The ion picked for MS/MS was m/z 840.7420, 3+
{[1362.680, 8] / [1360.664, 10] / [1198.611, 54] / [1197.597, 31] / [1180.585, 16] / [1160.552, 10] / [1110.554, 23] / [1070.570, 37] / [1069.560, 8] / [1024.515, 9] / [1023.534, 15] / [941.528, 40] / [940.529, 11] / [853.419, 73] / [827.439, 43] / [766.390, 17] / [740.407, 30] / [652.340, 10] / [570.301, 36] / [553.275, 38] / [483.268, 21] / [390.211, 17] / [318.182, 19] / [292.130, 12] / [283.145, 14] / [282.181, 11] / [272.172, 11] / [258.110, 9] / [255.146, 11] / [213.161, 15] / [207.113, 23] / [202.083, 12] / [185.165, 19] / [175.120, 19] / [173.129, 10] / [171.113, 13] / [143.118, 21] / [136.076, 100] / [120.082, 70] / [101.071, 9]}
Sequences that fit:
  VLSINETASNMYSSGISNVYSQR - 99%
Modified residues: none
Precursor mass error: +3.2 ppm
Matched intensity: 48%
Bonds covered: 11 of 22
Labelled peaks: y1 = 175.12, y3 = 390.21, y4 = 553.28, y5 = 652.34, y6 = 766.39, y7 = 853.42, y9 = 1023.53, y10 = 1110.55, y11 = 1197.60, y12 = 1360.66, b2 = 213.16, b11 = 1160.55, b3-H2O = 282.18, a2 = 185.17, GI-CO internal = 143.12, GI internal = 171.11, SN internal = 202.08, imm Q = 101.07, imm Y = 136.08

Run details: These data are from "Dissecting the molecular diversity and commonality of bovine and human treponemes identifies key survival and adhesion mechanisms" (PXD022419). The sample: material: cell pellet. The proteins had been digested by trypsin. Instrument | Q Exactive.